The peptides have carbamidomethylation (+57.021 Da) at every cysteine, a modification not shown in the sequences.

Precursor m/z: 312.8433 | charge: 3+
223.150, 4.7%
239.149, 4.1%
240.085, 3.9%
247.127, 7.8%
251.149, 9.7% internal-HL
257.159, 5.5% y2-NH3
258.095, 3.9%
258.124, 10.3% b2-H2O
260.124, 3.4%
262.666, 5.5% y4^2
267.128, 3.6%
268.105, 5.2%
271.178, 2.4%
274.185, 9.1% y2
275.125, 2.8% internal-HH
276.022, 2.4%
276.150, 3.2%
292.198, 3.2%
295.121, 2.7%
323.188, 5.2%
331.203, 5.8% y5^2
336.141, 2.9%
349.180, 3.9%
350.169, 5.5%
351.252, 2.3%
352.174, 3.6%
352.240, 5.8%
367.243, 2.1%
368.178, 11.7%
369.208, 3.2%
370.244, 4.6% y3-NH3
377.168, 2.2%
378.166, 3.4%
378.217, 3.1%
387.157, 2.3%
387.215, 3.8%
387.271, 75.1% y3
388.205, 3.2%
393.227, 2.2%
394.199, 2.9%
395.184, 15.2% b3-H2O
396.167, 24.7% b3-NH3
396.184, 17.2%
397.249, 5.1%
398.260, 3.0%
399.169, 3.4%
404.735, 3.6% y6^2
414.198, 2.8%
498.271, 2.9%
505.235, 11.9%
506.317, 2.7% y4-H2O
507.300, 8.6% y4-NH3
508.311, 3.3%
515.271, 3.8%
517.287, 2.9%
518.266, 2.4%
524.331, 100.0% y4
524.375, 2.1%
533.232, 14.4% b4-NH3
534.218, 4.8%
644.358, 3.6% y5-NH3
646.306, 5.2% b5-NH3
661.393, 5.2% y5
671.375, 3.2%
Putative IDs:
  QFHHLVR	99%
Modifications: none; Formula: C43H65N15O9; Error: -1.0 ppm; Observed mass: 935.508 Da; Order not shown by the fragments: V6-R7

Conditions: The sample was sourced from Escherichia coli. Conditions of this sample: material: recombinant protein gel band from in vitro kinase reaction; extract: in-gel trypsin digest. Proteins were digested with trypsin. The measurements were made on timsTOF Pro 2.